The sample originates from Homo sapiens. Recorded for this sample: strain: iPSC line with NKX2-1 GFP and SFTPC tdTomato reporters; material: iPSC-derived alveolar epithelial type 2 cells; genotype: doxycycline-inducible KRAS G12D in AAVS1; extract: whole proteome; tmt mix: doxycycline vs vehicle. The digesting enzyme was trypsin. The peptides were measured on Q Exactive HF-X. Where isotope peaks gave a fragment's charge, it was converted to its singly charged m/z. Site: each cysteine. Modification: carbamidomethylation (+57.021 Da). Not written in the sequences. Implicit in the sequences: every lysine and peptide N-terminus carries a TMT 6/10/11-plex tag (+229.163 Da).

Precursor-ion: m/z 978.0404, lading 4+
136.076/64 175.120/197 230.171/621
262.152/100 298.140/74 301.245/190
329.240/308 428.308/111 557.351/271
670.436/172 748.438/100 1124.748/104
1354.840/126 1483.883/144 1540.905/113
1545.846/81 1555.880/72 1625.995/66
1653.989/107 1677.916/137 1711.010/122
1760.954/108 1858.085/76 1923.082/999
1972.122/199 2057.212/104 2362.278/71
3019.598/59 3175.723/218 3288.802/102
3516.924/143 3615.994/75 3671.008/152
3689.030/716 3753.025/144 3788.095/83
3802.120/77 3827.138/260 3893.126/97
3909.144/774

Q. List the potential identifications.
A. VVELPKTEEGLGFNIM[Oxidation]GGKEQNSPIYISR
Probability correct: 0.99
Other possibilities: n/a

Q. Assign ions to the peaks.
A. parent (3909.144) | cleaved tag (230.171) | b1 (329.240) | b3 (557.351) | y25-CH4SO (3175.723) | b14 (1972.122) | y1 (175.120) | a1 (301.245) | b4 (670.436) | b9 (1483.883) | b26-H2O (3516.924) | y13 (1677.916) | b8 (1354.840) | b12 (1711.010) | b10 (1540.905) | b2 (428.308) | y14-CH4SO (1760.954) | b11 (1653.989) | b6 (1124.748) | y26-CH4SO (3288.802) | y2 (262.152) | y6 (748.438) | b13 (1858.085) | y20-CH4SO (2362.278) | a11 (1625.995) | imm Y (136.076)